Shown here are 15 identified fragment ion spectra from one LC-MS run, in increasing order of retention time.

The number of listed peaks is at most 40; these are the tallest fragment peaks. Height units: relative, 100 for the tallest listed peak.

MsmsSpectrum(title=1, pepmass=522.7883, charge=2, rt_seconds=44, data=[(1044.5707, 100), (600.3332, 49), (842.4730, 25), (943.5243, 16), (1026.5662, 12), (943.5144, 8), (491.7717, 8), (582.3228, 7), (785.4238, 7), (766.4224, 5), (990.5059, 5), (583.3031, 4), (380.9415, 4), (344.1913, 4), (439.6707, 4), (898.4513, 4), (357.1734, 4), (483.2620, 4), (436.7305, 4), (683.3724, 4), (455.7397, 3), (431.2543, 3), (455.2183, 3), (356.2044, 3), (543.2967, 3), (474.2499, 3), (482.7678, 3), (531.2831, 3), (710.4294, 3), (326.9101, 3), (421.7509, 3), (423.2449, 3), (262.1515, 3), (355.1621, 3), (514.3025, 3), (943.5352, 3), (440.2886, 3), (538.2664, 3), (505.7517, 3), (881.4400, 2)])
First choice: TTGGKPLENK
How sure: very likely, 90%
Modified residues: none; Bond coverage: 4 of 9
Fragment ions: 600.33: y5; 842.47: y8; 943.52: y9; 898.45: b9; 582.32: y5-H2O; 583.30: y5-NH3; 710.43: y6-H2O; 356.20: y6-NH3 2+; 766.42: b8-H2O; 881.44: b9-NH3; 1044.57: prec; 344.19: internal TGGK

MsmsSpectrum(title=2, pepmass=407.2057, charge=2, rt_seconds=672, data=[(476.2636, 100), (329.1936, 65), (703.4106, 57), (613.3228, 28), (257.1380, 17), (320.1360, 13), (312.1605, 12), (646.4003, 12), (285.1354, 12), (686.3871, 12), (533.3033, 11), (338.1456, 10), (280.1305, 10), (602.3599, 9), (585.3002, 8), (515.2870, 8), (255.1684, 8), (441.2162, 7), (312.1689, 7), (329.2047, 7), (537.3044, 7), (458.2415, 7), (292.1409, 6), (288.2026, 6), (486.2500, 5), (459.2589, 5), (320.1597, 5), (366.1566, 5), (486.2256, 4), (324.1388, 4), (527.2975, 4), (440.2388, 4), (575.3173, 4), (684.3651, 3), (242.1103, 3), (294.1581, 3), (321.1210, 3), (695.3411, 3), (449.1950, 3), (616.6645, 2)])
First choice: EAHFPGR
How sure: near certain, 99%
Modified residues: none; Bond coverage: 4 of 6
Fragment ions: 329.19: y3; 476.26: y4; 613.32: y5; 684.37: y6; 338.15: b3; 312.17: y3-NH3; 320.14: b3-H2O; 285.14: internal HF

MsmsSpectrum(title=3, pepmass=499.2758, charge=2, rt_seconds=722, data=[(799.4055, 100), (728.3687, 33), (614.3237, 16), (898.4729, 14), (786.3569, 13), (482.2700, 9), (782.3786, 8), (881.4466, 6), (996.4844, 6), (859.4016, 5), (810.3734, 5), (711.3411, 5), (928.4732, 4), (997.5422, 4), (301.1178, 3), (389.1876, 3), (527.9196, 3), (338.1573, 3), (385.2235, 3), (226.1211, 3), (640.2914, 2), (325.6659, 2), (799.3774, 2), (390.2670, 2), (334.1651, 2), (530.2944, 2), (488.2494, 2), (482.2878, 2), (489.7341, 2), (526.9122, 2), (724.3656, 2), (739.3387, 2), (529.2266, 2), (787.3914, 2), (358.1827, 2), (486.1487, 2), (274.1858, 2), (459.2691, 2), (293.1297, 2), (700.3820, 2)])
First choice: VVANDPQVR
How sure: near certain, 99%
Modified residues: none; Bond coverage: 5 of 8
Fragment ions: 274.19: y2; 614.32: y5; 728.37: y6; 799.41: y7; 898.47: y8; 724.37: b7; 385.22: y3-NH3; 482.27: y4-NH3; 711.34: y6-NH3; 782.38: y7-NH3; 881.45: y8-NH3; 997.54: prec

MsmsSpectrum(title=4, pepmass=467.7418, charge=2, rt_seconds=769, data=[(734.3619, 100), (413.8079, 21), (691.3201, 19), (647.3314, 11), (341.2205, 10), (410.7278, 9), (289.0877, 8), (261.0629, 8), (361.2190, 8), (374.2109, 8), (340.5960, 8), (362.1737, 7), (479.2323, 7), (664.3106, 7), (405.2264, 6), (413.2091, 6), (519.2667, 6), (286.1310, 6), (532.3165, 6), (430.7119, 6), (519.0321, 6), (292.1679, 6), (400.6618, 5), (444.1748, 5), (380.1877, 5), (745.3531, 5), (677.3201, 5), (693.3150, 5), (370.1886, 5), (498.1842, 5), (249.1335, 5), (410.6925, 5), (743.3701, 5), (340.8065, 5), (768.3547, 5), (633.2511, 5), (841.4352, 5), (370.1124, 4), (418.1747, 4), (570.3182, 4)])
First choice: TVSQNMVR
How sure: near certain, 99%
Modified residues: none; Bond coverage: 4 of 7
Fragment ions: 405.23: y3; 519.27: y4; 647.33: y5; 734.36: y6

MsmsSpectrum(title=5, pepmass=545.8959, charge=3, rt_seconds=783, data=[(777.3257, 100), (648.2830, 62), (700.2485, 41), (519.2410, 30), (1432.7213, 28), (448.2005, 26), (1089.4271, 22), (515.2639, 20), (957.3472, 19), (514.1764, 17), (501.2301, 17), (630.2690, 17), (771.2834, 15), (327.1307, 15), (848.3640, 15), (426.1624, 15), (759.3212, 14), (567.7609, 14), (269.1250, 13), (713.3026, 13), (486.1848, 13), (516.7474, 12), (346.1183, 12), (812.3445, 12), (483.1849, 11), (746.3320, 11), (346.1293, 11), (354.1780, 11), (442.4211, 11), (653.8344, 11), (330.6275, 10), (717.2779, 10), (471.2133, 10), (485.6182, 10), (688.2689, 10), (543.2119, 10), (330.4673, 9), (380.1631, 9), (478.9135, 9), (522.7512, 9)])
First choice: SEENAEGAAEEAKDGE
How sure: very likely, 90%
Modified residues: none; Bond coverage: 5 of 15
Fragment ions: 448.20: y4; 519.24: y5; 648.28: y6; 777.33: y7; 848.36: y8; 501.23: y5-H2O; 630.27: y6-H2O; 759.32: y7-H2O; 380.16: y7-H2O 2+; 514.18: b5-NH3; 700.25: b7-NH3; 771.28: b8-NH3

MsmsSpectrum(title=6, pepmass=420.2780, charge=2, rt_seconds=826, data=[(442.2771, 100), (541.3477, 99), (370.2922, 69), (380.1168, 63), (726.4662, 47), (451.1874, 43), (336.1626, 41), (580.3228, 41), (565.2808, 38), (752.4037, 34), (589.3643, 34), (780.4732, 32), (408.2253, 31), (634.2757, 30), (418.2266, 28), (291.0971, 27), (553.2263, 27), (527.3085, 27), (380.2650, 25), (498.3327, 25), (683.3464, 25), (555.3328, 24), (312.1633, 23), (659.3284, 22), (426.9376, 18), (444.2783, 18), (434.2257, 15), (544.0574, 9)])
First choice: LGKVLGPR
How sure: very likely, 90%
Modified residues: none; Bond coverage: 3 of 7
Fragment ions: 442.28: y4; 541.35: y5; 726.47: y7; 312.16: y3-NH3; 380.27: b4-H2O

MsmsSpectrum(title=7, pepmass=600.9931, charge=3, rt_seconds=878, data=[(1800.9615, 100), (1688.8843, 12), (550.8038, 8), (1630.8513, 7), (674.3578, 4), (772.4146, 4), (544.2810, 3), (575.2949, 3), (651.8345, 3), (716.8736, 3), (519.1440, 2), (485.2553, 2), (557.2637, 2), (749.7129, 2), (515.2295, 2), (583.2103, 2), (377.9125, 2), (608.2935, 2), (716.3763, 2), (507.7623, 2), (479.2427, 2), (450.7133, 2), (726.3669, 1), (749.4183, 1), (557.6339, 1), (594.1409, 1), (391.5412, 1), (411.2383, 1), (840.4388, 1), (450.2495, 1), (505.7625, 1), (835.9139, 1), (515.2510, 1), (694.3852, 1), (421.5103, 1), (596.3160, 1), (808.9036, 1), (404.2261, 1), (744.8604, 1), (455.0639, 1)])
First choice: IGSIKERDEVVGNQTR
How sure: very likely, 90%
Modified residues: none; Bond coverage: 7 of 15
Fragment ions: 404.23: y3; 575.29: y5; 674.36: y6; 651.83: y11 2+; 772.41: y13 2+; 1630.85: y14; 450.25: b8 2+; 505.76: b9-H2O 2+; 1800.96: prec

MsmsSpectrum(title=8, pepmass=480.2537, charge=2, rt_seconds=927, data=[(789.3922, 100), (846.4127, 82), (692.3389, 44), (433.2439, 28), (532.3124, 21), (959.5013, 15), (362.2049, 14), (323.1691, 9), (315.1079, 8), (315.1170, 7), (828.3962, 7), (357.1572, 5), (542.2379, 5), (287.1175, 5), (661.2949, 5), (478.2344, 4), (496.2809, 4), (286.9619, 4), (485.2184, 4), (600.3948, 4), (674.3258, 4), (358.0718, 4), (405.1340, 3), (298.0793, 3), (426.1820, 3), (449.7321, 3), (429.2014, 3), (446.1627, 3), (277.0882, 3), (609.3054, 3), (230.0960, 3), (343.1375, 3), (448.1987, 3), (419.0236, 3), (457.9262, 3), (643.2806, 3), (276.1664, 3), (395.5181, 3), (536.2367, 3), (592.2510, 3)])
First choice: IGPC(+57.02)VAGTGK
How sure: near certain, 99%
Modified residues: carbamidomethylation on C4; Bond coverage: 6 of 9
Fragment ions: 362.20: y4; 433.24: y5; 532.31: y6; 692.34: y7; 789.39: y8; 846.41: y9; 674.33: y7-H2O; 828.40: y9-H2O; 959.50: prec; 357.16: internal PC(+57.02)V; 485.22: internal PC(+57.02)VAG

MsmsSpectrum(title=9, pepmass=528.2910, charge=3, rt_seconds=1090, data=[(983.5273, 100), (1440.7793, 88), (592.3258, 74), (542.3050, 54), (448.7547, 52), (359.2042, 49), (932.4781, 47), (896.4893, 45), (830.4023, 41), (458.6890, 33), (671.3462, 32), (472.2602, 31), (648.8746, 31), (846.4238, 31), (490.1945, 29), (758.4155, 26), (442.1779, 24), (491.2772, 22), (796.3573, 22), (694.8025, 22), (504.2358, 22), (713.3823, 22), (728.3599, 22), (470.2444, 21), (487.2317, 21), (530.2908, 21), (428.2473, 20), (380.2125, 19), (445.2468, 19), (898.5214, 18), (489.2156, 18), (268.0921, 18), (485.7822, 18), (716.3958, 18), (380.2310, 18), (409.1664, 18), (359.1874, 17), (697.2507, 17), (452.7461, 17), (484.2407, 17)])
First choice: AAGSITVSPEKAPGAAR
How sure: very likely, 90%
Modified residues: none; Bond coverage: 6 of 16
Fragment ions: 542.31: y6; 896.49: y9; 448.75: y9 2+; 983.53: y10; 592.33: y12 2+; 648.87: y13 2+; 1440.78: y15

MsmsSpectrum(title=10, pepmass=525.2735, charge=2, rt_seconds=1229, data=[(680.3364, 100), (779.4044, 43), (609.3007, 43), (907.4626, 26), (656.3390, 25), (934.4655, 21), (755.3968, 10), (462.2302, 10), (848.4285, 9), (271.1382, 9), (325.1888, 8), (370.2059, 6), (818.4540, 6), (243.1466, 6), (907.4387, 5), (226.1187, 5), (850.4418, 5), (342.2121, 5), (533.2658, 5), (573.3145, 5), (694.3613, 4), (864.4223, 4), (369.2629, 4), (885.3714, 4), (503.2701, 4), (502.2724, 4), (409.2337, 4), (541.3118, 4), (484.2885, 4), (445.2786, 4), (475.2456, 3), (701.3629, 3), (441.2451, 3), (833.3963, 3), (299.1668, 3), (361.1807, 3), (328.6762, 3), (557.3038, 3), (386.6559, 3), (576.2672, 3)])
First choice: AAGAVAFTEGR
How sure: near certain, 99%
Modified residues: none; Bond coverage: 7 of 10
Fragment ions: 361.18: y3; 462.23: y4; 609.30: y5; 680.34: y6; 779.40: y7; 850.44: y8; 907.46: y9; 271.14: b4; 370.21: b5; 441.25: b6; 243.15: a4; 342.21: a5

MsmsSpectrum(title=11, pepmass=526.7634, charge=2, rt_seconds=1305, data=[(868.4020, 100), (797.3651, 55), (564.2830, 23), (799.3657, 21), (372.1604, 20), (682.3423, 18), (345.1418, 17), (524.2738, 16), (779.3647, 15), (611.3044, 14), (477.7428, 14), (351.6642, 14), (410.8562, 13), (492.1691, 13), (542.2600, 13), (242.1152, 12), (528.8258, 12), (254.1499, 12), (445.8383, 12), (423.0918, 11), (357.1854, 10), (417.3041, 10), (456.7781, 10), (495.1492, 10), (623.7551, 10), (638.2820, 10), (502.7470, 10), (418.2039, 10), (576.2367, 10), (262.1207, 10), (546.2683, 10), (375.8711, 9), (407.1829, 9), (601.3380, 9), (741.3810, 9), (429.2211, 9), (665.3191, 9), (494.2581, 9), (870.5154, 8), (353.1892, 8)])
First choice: ALADASFETK
How sure: very likely, 90%
Modified residues: none; Bond coverage: 5 of 9
Fragment ions: 524.27: y4; 611.30: y5; 682.34: y6; 797.37: y7; 868.40: y8; 665.32: y6-NH3; 779.36: y7-H2O; 345.14: internal ADAS

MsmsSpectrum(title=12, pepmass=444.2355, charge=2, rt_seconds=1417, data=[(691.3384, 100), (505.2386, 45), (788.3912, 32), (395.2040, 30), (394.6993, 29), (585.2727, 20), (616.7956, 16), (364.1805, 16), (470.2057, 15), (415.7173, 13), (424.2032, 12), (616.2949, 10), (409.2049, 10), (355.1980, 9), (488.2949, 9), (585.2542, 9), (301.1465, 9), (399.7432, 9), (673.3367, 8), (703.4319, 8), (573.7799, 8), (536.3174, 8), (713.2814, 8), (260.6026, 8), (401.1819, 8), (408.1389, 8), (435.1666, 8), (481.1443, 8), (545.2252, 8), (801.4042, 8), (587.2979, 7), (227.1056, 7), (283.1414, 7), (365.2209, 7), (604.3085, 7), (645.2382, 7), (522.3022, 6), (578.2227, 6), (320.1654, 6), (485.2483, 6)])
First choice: VPSVWDGK
How sure: near certain, 99%
Modified residues: none; Bond coverage: 4 of 7
Fragment ions: 505.24: y4; 604.31: y5; 691.34: y6; 788.39: y7; 394.70: y7 2+; 301.15: y3-H2O; 365.22: b4-H2O; 401.18: internal VWD; 395.20: y7 2+ isotope

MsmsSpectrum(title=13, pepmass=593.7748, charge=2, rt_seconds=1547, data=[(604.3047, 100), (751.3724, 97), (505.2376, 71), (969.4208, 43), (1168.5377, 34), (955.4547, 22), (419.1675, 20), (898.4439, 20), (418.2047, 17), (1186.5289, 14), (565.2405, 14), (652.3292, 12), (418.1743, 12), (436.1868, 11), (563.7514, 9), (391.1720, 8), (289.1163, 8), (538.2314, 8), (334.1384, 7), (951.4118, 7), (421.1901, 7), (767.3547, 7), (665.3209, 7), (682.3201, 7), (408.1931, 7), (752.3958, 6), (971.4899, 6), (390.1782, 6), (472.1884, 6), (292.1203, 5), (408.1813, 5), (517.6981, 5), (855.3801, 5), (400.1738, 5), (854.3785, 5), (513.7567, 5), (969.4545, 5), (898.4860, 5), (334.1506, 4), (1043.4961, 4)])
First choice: SGSGFFVSGGER
How sure: very likely, 90%
Modified residues: none; Bond coverage: 6 of 11
Fragment ions: 418.20: y4; 505.24: y5; 604.30: y6; 751.37: y7; 898.44: y8; 955.45: y9; 289.12: b4; 436.19: b5; 682.32: b7; 418.17: b5-H2O; 565.24: b6-H2O
Probably co-isolated: AFDSDLGGYDK (2+), giving 334.14: b3; 652.33: y6; 767.35: y7; 969.42: y9

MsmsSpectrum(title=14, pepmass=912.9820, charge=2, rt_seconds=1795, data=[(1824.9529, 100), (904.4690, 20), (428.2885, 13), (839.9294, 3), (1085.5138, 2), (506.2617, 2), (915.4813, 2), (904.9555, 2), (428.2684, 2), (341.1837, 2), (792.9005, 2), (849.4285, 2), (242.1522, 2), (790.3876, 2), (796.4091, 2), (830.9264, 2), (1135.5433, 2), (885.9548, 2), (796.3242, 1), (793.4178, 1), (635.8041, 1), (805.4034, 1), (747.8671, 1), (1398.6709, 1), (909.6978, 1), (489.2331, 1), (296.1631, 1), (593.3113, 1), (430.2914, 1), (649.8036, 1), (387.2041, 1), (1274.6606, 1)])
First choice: QLYTGATERDYVPLAK
How sure: very likely, 90%
Modified residues: none; Bond coverage: 7 of 15
Fragment ions: 428.29: y4; 242.15: b2; 506.26: b4; 1135.54: b10; 649.80: b11 2+; 747.87: b13 2+; 839.93: b15 2+; 387.20: b3-H2O; 489.23: b4-NH3; 830.93: b15-H2O 2+; 904.47: prec-NH3 2+; 1824.95: prec

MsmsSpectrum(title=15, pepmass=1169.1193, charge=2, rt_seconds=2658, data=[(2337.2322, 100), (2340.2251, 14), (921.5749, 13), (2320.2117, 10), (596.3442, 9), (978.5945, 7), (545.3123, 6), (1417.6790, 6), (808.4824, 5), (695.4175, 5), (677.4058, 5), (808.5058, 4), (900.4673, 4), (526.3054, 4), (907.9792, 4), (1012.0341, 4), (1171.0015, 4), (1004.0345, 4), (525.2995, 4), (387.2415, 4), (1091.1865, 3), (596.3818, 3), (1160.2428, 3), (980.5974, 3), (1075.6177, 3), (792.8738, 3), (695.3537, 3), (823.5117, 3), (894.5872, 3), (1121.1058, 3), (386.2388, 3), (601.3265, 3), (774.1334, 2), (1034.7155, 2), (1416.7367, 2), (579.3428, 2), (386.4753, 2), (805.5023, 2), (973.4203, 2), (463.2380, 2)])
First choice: VNTPIAVLLGDGESAADIGSAPAAK
How sure: very likely, 90%
Modified residues: none; Bond coverage: 9 of 24
Fragment ions: 386.24: y4; 601.33: y7; 900.47: y10; 1012.03: y22 2+; 525.30: b5; 596.34: b6; 808.48: b8; 921.57: b9; 978.59: b10; 677.41: b7-H2O; 1075.62: b11-H2O; 2337.23: prec

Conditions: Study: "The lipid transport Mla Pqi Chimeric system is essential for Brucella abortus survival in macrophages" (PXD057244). Sample source (organism): Brucella abortus. Conditions of this sample: material: cell lysate; extract: Strep-tag affinity pull-down of MpcA (MagStrep XT beads). Protein digestion was performed with trypsin. Spectrometer: timsTOF Pro.